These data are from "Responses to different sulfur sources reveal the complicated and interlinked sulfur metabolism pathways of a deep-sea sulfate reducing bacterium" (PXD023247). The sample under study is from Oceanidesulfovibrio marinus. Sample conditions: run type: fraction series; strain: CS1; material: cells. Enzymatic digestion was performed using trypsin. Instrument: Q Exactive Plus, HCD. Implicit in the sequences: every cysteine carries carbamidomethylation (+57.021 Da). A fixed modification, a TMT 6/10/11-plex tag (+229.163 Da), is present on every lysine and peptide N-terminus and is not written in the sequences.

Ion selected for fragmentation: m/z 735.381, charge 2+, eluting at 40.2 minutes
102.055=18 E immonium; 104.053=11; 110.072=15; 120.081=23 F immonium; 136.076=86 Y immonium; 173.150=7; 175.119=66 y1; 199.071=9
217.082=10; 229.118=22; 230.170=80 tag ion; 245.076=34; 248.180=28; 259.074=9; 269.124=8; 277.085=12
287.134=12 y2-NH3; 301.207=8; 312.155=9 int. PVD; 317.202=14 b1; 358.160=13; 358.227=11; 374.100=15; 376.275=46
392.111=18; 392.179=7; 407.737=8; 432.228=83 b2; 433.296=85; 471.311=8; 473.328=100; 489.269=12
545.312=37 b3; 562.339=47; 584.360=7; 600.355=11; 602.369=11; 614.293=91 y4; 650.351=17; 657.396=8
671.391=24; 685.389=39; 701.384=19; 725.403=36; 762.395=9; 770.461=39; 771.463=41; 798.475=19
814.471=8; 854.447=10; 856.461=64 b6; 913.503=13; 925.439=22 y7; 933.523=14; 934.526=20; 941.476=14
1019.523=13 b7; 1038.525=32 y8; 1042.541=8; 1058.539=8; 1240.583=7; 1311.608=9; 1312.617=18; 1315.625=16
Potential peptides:
1) SDLPVDYFER 99%
Monoisotopic mass: 1468.7401 Da | Intensity explained: 40% | Bonds covered: 6 of 9